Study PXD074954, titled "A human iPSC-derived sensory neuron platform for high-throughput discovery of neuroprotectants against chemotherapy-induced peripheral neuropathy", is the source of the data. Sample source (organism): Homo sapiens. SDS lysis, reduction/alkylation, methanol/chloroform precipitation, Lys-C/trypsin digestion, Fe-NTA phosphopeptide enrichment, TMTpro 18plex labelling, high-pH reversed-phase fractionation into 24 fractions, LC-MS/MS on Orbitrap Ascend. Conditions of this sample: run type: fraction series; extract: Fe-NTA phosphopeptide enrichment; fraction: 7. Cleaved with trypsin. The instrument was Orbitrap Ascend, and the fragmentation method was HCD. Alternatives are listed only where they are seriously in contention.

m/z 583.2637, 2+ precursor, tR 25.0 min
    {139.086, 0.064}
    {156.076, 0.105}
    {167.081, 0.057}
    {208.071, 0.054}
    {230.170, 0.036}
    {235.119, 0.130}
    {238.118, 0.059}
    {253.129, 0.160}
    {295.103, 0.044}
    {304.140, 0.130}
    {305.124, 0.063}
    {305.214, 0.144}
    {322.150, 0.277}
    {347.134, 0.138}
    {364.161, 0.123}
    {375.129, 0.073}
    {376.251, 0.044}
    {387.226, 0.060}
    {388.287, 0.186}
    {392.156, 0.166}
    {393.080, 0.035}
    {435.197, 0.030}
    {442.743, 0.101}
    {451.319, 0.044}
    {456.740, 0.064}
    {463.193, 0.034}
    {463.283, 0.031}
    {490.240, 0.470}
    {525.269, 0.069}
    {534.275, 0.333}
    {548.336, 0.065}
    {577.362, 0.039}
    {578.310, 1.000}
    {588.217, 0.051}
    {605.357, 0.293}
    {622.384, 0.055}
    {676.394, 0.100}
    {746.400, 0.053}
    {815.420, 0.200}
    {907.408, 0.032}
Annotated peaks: 578.310 [b3]; 490.240 [y5-98]; 534.275 [p-98^2]; 322.150 [y3-98]; 815.420 [b6-98]; 253.129 [y2]; 305.214 [whole tag]; 235.119 [y2-18]; 156.076 [y1]; 746.400 [b5]; 588.217 [y5]; 376.251 [b1]; 463.283 [b2]
Putative peptide: [TMTpro]-ASDPAS[Phospho]PH (0.99)
Chemical formula: C40[13C]7H74N11[15N]2O19P
Calculated mass: 1164.5137 Da
Mass error: -0.7 ppm
Share of listed intensity explained: 58%
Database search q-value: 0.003
Termini: one end was not made by the enzyme
Residues the ladder does not order: P4-A5